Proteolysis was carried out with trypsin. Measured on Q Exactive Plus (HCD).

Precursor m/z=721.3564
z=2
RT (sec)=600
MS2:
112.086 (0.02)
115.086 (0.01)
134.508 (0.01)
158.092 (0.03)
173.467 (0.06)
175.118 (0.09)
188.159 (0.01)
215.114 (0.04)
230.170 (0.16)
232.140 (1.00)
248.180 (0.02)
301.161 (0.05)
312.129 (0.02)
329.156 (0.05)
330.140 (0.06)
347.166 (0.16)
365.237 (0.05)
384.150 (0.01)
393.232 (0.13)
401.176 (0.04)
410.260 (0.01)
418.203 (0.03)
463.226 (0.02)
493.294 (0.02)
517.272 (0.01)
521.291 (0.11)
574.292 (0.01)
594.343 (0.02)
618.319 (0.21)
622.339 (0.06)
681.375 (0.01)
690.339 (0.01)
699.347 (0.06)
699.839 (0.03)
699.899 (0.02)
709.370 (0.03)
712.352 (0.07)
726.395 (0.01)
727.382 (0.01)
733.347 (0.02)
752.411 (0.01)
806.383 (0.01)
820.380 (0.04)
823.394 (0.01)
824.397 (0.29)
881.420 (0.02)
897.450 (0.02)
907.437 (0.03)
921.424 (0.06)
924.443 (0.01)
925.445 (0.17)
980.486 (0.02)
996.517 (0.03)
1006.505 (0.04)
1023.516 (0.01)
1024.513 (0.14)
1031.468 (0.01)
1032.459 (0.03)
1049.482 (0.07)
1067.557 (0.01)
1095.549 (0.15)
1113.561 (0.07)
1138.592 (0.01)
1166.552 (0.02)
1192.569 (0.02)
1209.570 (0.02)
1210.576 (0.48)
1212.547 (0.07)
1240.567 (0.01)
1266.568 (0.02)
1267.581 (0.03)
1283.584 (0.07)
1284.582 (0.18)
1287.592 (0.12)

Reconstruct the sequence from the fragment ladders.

Precursor at m/z 721.3564 and 2+, hence neutral mass 1440.698 Da.

y ladder, read from the C-terminal end, beginning with water plus a proton (19.018):
y1 175.118: +156.100 = R
y2 232.140: +57.022 = G
y3 347.166: +115.026 = tentatively D
y4 418.203: +71.037 = A
y5 517.272: +99.069 = V
y6 618.319: +101.047 = T
y7 733.347: +115.028 = D
y8 820.380: +87.033 = S
y9 921.424: +101.044 = T
y10 1049.482: +128.058 = Q
Whole peptide (MH+) minus the last y ion: 392.22 = Y with the terminal +229.16

Take a proton (1.007) as the start and read the b series from the N-terminus:
b1 393.232: +392.225 = Y with the terminal +229.16
b2 521.291: +128.059 = Q
b3 622.339: +101.048 = T
b4 709.370: +87.031 = S
b5 824.397: +115.027 = D
b6 925.445: +101.048 = T
b7 1024.513: +99.068 = V
b8 1095.549: +71.036 = A
b9 1210.576: +115.027 = tentatively D
Between the last b ion and the whole peptide (MH+ - H2O): 213.12 = maybe G + R, or N + V; order not shown

The steps fix (tmt)-YQTSDTVA{115.027}GR, where a mass stands for residues that they leave open.

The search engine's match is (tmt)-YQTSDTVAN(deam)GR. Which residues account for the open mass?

115.027: N(deam), 115.027 by calculation
Peptide mass: 1440.705 Da (calculated).

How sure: 99%
What each peak is: 175.118 y1, 232.140 y2, 347.166 y3, 418.203 y4, 517.272 y5, 618.319 y6, 733.347 y7, 820.380 y8, 921.424 y9, 1049.482 y10, 393.232 b1, 521.291 b2, 622.339 b3, 709.370 b4, 824.397 b5, 925.445 b6, 1024.513 b7, 1095.549 b8, 1210.576 b9, 158.092 y1-17, 215.114 y2-17, 329.156 y3-18, 330.140 y3-17, 401.176 y4-17, 1031.468 y10-18, 1032.459 y10-17, 806.383 b5-18, 907.437 b6-18, 1006.505 b7-18, 1192.569 b9-18, 365.237 a1, 493.294 a2, 594.343 a3, 681.375 a4, 897.450 a6, 996.517 a7, 1067.557 a8, 712.352 p-18^2, 112.086 R-17 immonium, 230.170 cleaved tag